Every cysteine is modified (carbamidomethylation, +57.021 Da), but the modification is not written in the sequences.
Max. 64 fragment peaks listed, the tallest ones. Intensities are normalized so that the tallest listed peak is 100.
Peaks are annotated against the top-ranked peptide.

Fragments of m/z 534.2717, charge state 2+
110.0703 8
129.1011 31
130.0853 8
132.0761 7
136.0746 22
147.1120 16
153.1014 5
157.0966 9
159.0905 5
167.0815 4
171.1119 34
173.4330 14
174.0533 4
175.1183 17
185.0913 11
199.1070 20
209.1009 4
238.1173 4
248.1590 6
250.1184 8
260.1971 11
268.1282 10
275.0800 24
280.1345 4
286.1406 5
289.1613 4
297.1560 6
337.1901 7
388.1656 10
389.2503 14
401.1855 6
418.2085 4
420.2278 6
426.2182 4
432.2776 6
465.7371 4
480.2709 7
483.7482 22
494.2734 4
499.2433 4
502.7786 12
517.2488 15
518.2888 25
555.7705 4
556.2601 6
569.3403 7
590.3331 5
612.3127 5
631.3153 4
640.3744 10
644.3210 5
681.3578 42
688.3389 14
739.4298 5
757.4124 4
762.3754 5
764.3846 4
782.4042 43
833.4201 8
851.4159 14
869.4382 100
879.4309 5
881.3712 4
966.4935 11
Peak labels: 175.1183 is y1 +R | 389.2503 is y3 +TI | 518.2888 is y4 +E | 681.3578 is y5 +Y | 782.4042 is y6 +T | 869.4382 is y7 +S | 966.4935 is y8 +P | 483.7482 is y8 2+ | 199.1070 is b2 +TP | 286.1406 is b3 +S | 764.3846 is y6-H2O | 851.4159 is y7-H2O | 426.2182 is y7-H2O 2+ | 268.1282 is b3-H2O | 171.1119 is a2 | 157.0966 is internal PS-CO | 167.0815 is internal PS-H2O | 185.0913 is internal PS | 136.0746 is immonium Y
Rank 1: TPSTYETIR
Conf.: 0.99
Formula: C46H74N12O17
Calculated monoisotopic mass: 1066.5295 Da
Mass error: -0.6 ppm
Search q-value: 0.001
Source protein: Cell shape-determining protein MreB (ppx, D5RDX3)
Protein positions: 71-79
Neutral mass: 1066.529 Da
Order taken from the database: T7-I8

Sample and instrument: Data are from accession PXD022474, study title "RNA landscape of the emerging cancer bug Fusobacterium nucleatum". The origin of the sample is Fusobacterium nucleatum subsp. nucleatum ATCC 23726. Proteins were subjected to digestion with trypsin. The peptide ions were fragmented by HCD; the mass spectrometer was Orbitrap Fusion.